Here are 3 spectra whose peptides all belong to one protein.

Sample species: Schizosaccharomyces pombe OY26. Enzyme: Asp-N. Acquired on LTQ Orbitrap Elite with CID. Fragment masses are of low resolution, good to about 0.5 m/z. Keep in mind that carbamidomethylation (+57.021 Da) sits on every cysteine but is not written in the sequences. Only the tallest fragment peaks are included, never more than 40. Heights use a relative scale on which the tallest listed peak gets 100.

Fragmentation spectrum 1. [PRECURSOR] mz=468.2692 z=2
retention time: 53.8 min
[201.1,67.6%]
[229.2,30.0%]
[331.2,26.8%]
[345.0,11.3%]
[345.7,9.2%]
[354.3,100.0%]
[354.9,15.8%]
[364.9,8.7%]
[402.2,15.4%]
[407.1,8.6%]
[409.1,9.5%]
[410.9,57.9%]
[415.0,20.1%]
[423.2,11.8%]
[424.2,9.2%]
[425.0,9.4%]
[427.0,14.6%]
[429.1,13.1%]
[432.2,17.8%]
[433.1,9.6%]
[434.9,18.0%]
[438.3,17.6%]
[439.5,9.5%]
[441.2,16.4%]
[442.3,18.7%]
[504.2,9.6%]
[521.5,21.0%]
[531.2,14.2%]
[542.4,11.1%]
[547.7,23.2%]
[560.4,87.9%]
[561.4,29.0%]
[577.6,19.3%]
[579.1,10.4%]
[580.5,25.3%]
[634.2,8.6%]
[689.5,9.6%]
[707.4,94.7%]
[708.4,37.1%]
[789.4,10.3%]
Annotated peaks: 201.1 [a2], 229.2 [b2], 354.3 [y6^2+], 402.2 [y3], 410.9 [y7^2+], 442.3 [y4-NH3], 542.4 [y5-H2O], 560.4 [y5], 561.4 [y5 13C], 707.4 [y6], 708.4 [y6 13C], 789.4 [b7]
ID: DIFTGRVK
Confidence: very strong, 99%
Runners-up: n/a

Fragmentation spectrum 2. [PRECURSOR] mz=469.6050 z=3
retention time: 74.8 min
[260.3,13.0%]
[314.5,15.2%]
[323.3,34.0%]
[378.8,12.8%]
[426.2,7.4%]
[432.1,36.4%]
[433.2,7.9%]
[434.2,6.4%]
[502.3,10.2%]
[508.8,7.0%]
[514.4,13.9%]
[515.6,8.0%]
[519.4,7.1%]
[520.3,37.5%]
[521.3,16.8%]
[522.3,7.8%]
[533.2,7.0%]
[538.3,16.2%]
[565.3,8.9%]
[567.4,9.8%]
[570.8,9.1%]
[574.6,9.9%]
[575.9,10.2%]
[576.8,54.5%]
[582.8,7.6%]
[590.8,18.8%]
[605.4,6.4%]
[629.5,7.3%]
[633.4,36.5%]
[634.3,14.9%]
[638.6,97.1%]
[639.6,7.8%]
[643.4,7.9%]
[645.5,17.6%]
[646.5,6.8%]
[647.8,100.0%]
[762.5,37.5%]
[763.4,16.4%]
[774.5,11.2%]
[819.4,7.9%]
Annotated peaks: 260.3 [y2], 323.3 [y6^2+], 378.8 [y7-H2O^2+], 502.3 [b4-H2O], 508.8 [b9-H2O^2+], 520.3 [b4], 521.3 [b4 13C], 565.3 [b10-H2O^2+], 574.6 [b10^2+], 605.4 [a5], 629.5 [b11-H2O^2+], 633.4 [b5], 634.3 [b5 13C], 638.6 [b11^2+], 645.5 [y6], 646.5 [y6 13C], 762.5 [b6], 763.4 [b6 13C], 774.5 [y7], 819.4 [b7]
ID: (+42.01)-SRFSIEGKSLKL
Confidence: very strong, 99%
Runners-up: n/a

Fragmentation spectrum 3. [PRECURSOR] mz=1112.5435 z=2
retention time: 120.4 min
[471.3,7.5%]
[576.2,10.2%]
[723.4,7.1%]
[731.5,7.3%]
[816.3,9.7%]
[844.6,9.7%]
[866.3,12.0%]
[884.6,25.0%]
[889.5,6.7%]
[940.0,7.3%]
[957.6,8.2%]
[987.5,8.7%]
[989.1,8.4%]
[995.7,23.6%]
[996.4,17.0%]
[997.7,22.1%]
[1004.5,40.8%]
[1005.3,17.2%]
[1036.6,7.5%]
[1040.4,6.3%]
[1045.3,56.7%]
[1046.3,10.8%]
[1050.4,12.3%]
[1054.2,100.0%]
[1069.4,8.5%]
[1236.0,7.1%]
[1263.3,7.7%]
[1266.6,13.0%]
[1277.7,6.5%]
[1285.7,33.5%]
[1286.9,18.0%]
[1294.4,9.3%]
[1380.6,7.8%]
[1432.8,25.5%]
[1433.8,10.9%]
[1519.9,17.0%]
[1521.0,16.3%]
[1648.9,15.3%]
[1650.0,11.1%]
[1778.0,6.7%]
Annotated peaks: 471.3 [b4-H2O], 576.2 [y5], 731.5 [b6], 844.6 [b7], 889.5 [b15^2+], 995.7 [b17-H2O^2+], 997.7 [b9-H2O], 1004.5 [b17^2+], 1045.3 [b18-H2O^2+], 1054.2 [b18^2+], 1266.6 [y11], 1285.7 [b11], 1286.9 [b11 13C], 1380.6 [y12], 1432.8 [b12], 1433.8 [b12 13C], 1519.9 [b13], 1521.0 [b13 13C], 1648.9 [b14], 1650.0 [b14 13C], 1778.0 [b15]
ID: DLLFLELNGNRFSEEDDVV
Confidence: very strong, 99%
Runners-up: n/a

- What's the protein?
  Ran GTPase-activating protein 1 (rna1, P41391).

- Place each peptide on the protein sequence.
  SRFSIEGKSLKL (2-13), DIFTGRVK (69-76), DLLFLELNGNRFSEEDDVV (304-322).

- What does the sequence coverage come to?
  Covered: 39 of 386 residues = 10%.